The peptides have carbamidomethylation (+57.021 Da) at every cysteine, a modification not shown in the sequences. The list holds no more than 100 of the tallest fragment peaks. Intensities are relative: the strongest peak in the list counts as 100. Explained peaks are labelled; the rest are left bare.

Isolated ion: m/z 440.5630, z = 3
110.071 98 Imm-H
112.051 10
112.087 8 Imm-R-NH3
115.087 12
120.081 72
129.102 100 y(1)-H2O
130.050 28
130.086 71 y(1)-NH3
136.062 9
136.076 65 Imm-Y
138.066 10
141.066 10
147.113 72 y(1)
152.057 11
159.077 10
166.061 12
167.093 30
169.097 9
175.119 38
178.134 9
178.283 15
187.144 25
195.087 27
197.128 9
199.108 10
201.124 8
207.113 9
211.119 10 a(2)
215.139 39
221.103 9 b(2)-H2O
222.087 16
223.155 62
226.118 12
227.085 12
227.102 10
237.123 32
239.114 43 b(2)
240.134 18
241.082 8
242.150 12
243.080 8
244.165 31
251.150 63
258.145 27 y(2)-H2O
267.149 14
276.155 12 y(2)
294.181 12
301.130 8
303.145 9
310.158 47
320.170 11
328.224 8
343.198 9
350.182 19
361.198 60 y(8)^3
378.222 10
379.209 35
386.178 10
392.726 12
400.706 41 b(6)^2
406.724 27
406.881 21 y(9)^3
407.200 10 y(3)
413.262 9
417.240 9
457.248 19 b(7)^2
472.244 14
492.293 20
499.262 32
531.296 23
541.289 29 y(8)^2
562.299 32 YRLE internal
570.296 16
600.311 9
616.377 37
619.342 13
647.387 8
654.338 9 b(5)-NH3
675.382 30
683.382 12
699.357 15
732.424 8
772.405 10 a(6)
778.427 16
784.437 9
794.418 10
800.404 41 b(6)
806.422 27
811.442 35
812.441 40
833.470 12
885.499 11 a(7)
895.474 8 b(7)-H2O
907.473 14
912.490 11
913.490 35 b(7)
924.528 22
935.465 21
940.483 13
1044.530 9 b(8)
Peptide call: THYRLELMEK
Estimated confidence: 99%
Could also be: none close
Modified residues: none; Calculated monoisotopic mass: 1318.6704 Da; Explained intensity: 38%; Bond coverage: 6 of 9; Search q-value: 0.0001; Protein: FACT complex subunit SSRP1 (Ssrp1, Q08943); Protein positions: 91-100; Order not shown by the fragments: Y3-E6

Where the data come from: This one is from Mus musculus. Protein cleavage by trypsin. Peptides were fragmented with HCD and the spectra were recorded on LTQ Orbitrap.